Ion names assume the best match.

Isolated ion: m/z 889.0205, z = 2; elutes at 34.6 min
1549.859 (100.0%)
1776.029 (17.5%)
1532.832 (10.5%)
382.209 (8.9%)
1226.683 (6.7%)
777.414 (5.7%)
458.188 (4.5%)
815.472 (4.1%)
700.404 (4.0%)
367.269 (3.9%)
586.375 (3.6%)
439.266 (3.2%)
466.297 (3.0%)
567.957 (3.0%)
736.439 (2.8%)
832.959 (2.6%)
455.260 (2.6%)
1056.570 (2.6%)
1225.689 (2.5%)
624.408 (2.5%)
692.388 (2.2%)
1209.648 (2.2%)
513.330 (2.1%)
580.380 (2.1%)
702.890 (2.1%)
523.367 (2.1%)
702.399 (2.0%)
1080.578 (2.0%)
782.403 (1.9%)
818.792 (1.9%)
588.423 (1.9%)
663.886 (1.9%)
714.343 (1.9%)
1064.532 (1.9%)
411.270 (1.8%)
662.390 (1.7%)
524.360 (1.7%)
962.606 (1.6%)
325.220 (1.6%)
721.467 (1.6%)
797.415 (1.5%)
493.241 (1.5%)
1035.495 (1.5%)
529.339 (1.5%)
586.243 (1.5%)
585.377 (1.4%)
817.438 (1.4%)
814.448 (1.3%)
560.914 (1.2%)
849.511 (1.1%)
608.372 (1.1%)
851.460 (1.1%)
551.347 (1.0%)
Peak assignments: b6 = 551.347, a7 = 580.380, y5 = 585.377, b7 = 608.372, y6 = 700.404, b8 = 721.467, y7-H2O = 797.415, b9 = 849.511, b10 = 962.606, y9 = 1056.570, y11-NH3 = 1209.648, y11 = 1226.683, y15-H2O = 1532.832
Likeliest peptide: LIPAGVGLQIDN(deam)NKPVK (45%); alternatively LIPAGVGLQIDNNKPVK with an M+1 precursor (30%); alternatively none of these (25%)

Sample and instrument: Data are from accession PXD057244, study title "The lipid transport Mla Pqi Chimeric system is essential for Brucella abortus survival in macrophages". Sampled organism(s): Brucella abortus. Recorded for this sample: material: cell lysate; extract: Strep-tag affinity pull-down of MpcA (MagStrep XT beads). Proteins were subjected to digestion with trypsin. Spectra were acquired on timsTOF Pro.